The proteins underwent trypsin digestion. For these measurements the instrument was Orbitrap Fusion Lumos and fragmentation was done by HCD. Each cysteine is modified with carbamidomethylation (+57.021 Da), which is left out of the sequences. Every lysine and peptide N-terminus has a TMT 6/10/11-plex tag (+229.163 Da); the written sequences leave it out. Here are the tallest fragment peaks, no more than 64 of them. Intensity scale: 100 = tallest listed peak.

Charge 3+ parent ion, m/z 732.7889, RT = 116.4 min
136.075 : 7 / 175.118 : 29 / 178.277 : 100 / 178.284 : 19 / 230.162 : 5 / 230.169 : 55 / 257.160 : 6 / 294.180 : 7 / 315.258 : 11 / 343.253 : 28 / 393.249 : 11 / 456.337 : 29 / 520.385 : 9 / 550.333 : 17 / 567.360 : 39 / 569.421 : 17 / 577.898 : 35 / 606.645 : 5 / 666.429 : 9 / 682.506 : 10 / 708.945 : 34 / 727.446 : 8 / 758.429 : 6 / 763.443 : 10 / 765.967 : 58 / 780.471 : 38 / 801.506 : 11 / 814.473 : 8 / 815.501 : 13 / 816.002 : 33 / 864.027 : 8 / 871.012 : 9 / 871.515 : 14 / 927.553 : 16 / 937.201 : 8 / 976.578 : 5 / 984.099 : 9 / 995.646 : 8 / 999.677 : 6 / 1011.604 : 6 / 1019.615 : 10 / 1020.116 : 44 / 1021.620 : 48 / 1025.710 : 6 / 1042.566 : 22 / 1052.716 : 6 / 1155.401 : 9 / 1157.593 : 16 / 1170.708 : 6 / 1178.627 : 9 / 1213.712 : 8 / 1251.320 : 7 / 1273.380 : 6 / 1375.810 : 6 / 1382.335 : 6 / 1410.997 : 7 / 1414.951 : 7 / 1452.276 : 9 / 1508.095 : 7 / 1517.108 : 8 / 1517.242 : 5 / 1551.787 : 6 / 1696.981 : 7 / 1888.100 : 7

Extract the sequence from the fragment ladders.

The precursor m/z of 732.7889 at charge 3+ translates to a neutral mass of 2195.345 Da.

The y series goes from the C-terminus, and its starting value is water plus a proton (19.018):
y1 175.118: +156.100 = R
y ion 567.360: +392.242 = a stretch of undetermined residues
y ion 666.429: +99.069 = V
y ion 780.471: +114.042 = N
y ion 1042.566: +262.095 = a gap consistent with D + F, or M + M
y ion 1157.593: +115.027 = D
Delta (MH+ - last y): 1038.76 = a stretch of undetermined residues

Reading the b ions from the N-terminus, with a proton (1.007) as the start:
b1 343.253: +342.246 = L/I with the terminal +229.16
b2 456.337: +113.084 = L/I
b3 569.421: +113.084 = L/I
b4 682.506: +113.085 = L/I

From b 682.506, y 1157.593 and the neutral mass: 357.26 = K(+229.16)

These singly charged ions give only part of the sequence: LLLLKD[gap 262.095]NV[gap 392.242]R. L = Leu or Ile.

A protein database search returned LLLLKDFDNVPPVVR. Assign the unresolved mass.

262.095 = FD (calculated 262.095)
392.242 = PPVV (calculated 392.242)
The peptide's calculated mass is 2195.345 Da.

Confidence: 99%
Peaks accounted for: y1 = 175.118; y5 = 567.360; y6 = 666.429; y7 = 780.471; y9 = 1042.566; y10 = 1157.593; y12++ = 814.473; y13++ = 871.012; y14++ = 927.553; b1 = 343.253; b2 = 456.337; b3 = 569.421; b4 = 682.506; b5++ = 520.385; b6++ = 577.898; b8++ = 708.945; b9++ = 765.967; b10++ = 815.501; b11++ = 864.027; y2-NH3 = 257.160; y5-NH3 = 550.333; y7-NH3 = 763.443; a1 = 315.258; internal-VPP = 294.180; internal-VPPV = 393.249; tag ion = 230.169; y13++ isotope = 871.515